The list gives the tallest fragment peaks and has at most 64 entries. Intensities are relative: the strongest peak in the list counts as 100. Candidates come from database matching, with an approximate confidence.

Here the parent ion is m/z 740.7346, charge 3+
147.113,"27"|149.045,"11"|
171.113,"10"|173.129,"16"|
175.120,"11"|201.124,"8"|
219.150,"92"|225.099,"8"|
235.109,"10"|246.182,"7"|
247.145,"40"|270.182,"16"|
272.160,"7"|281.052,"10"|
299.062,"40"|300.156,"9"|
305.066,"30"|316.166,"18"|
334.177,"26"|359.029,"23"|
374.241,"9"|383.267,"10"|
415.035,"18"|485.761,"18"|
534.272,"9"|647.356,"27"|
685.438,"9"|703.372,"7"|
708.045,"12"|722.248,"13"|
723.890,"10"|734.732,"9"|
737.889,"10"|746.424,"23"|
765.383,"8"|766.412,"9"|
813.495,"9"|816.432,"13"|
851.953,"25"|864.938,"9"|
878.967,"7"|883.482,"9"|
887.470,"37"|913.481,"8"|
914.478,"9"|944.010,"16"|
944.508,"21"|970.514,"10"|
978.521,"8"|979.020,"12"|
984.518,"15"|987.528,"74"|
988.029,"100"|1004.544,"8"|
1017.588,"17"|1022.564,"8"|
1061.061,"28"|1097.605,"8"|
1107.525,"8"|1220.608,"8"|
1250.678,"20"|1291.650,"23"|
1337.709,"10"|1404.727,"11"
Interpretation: VFSLAANLIAIDSHVLC(+57.02)GAVK + a sodium ion in place of a proton (+21.982 Da) (site open) - 90%
From protein: Complement C3 (C3, P01027); Location: 1085-1105
Ions assigned: 147.113 -> y1; 171.113 -> int(AV); 173.129 -> int(SL-CO); 201.124 -> int(SL); 219.150 -> a2; 225.099 -> int(SH); 235.109 -> int(FS); 246.182 -> y2; 247.145 -> b2; 272.160 -> int(SLA); 316.166 -> b3-H2O; 334.177 -> b3; 374.241 -> y4; 485.761 -> y9++; 534.272 -> y5; 647.356 -> y6; 703.372 -> b7; 734.732 -> precursor-H2O+++; 737.889 -> b14++; 746.424 -> y7; 816.432 -> y15++; 851.953 -> y16++; 883.482 -> y8; 887.470 -> y17++; 944.010 -> y18++; 944.508 -> y18++ 13C; 970.514 -> y9; 978.521 -> y19-H2O++; 979.020 -> y19-H2O++ 13C; 987.528 -> y19++; 988.029 -> y19++ 13C; 1061.061 -> y20++; 1107.525 -> y10; 1220.608 -> y11; 1250.678 -> b12; 1291.650 -> y12; 1337.709 -> b13; 1404.727 -> y13

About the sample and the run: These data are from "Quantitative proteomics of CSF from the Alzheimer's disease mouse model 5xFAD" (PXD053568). The sample analysed here came from Mus musculus. 5 µL CSF digested with LysC/trypsin in ammonium bicarbonate with deoxycholate, reduced and alkylated, STAGE-tip C18 desalting; EASY-nLC 1000, 120 min gradient, Q Exactive HF, DDA and DIA; label-free quantification. Sample details: material: cerebrospinal fluid. The digestion used trypsin. Fragmentation was carried out by HCD, with Q Exactive HF as the instrument.